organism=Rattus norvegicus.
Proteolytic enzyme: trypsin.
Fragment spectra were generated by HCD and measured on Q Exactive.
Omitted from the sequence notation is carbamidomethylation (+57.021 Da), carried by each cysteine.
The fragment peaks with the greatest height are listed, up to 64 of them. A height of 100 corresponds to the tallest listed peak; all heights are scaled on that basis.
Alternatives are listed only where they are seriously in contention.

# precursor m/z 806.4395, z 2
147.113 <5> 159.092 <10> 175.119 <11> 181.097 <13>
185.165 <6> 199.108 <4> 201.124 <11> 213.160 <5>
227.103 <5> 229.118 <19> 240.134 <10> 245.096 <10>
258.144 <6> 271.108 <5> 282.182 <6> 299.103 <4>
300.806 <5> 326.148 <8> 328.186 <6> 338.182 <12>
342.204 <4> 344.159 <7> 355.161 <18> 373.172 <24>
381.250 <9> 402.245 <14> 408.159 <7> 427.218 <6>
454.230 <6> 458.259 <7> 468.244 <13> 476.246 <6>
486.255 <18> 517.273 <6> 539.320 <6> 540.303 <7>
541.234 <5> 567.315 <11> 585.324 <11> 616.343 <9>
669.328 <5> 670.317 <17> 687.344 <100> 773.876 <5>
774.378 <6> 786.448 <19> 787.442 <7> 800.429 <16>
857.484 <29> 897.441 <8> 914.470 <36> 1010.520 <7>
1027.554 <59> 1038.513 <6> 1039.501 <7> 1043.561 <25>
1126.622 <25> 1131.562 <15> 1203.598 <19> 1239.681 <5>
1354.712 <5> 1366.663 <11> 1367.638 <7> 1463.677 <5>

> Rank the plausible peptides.
GSIDLVINLPNNNTK
P(correct): 0.99

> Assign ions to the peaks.
y1 = 147.113; int LV-CO = 185.165; int SI = 201.124; int LV = 213.160; int ID = 229.118; b3-H2O = 240.134; b3 = 258.144; int PNN = 326.148; int DLV = 328.186; int IDL = 342.204; b4-H2O = 355.161; b4 = 373.172; a5 = 458.259; b5-H2O = 468.244; y4 = 476.246; b5 = 486.255; int PNNNT = 541.234; b6-H2O = 567.315; b6 = 585.324; y6-H2O = 669.328; y6-NH3 = 670.317; y6 = 687.344; y7 = 800.429; y8-NH3 = 897.441; y8 = 914.470; y9-NH3 = 1010.520; y9 = 1027.554; y10 = 1126.622

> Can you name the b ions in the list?
b3, b4, b5 and b6.

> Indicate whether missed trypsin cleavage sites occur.
Zero.

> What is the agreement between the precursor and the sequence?
Theoretical m/z = 806.4387, thus error = +1.0 ppm.

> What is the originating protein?
Carbamoyl-phosphate synthase [ammonia], mitochondrial (Cps1, P07756), residues 1430 to 1444.